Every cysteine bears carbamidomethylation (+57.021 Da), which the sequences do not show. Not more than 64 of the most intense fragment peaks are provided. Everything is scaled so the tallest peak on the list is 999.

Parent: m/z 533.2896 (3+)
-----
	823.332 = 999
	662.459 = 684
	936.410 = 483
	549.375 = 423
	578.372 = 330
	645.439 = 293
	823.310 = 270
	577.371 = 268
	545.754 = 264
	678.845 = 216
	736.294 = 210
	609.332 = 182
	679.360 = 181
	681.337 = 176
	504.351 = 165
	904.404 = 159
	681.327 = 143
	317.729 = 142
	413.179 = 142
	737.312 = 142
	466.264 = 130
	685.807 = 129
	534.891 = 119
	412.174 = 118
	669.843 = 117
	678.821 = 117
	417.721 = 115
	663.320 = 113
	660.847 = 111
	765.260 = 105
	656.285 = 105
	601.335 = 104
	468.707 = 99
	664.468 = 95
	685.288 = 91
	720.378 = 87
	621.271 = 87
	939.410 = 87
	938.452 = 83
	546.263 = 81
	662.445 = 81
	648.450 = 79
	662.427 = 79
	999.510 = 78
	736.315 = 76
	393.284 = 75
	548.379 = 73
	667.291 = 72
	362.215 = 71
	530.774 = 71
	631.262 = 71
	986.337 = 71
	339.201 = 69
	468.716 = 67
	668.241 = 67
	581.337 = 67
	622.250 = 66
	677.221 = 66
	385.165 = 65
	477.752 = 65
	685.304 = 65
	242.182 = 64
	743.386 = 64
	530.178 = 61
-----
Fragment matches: y5 = 621.271 | y6 +D = 736.294 | y7 +S = 823.332 | y7^2 = 412.174 | y8 +I = 936.410 | y8^2 = 468.716 | y12^2 = 678.845 | b2 +IK = 242.182 | b5 +PPL = 549.375 | b6 +I = 662.459 | y12-H2O^2 = 669.843 | b6-NH3 = 645.439
Suggested sequence: IKPPLIISDDETEK (0.90)
Formula: C71H120N16O25; Calculated monoisotopic mass: 1596.8611 Da; Error: -8.8 ppm; Intensity explained: 39%; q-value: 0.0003; Protein match: Acetylornithine/succinyldiaminopimelate aminotransferase (NEF87_003920, A0ABY6HVS6); Protein's organism: Candidatus Lokiarchaeum; Precursor neutral mass: 1596.847 Da; Order taken from the database: I1-K2, P3-L5, D10-K14

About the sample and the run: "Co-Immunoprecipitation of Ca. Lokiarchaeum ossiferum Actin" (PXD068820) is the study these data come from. The sample comes from Candidatus Lokiarchaeum ossiferum. Conditions of this sample: material: formaldehyde-crosslinked cell lysate; treatment: IgG beads (control); extract: immunoprecipitation, on-bead digest. The proteins were cleaved with trypsin. Instrument used: timsTOF HT.